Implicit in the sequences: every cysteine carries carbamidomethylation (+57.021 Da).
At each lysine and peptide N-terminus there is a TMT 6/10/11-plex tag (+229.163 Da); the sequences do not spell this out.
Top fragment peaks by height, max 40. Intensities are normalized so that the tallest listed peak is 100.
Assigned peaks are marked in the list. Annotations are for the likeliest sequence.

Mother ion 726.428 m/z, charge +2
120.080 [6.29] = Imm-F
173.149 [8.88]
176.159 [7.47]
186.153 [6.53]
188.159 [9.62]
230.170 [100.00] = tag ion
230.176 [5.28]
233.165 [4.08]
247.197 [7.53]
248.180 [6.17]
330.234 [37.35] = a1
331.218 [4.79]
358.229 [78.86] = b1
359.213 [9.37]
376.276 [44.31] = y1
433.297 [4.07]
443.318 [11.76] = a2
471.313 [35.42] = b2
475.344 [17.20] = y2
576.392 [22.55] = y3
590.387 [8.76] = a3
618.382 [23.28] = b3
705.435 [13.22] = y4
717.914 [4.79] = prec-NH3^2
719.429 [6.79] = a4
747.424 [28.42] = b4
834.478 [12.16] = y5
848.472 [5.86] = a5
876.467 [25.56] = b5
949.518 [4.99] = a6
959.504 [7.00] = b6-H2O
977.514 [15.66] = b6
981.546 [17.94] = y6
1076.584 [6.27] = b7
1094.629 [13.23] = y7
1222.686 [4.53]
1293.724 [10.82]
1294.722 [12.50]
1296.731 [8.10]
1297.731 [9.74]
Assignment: QLFEETVK
Estimated probability: 99%
Modifications: only the fixed ones
Calculated monoisotopic mass: 1450.8437 Da
Matched intensity: 82%
Bonds covered: 7 of 7
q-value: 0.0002
Protein match: Golgin A7 family, member B (Golga7b, A0ABK0LAJ0)
Residues: 224-231
Organism: Rattus norvegicus
Order not shown by the fragments: none

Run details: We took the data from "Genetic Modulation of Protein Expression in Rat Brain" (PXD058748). Species of origin: Rattus norvegicus. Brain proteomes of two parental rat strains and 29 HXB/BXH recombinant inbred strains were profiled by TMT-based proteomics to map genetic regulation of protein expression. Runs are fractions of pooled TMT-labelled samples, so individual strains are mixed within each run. Experimental condition: material: whole brain. Enzyme used for proteolysis: trypsin. Which instrument and fragmentation? Orbitrap Fusion and HCD.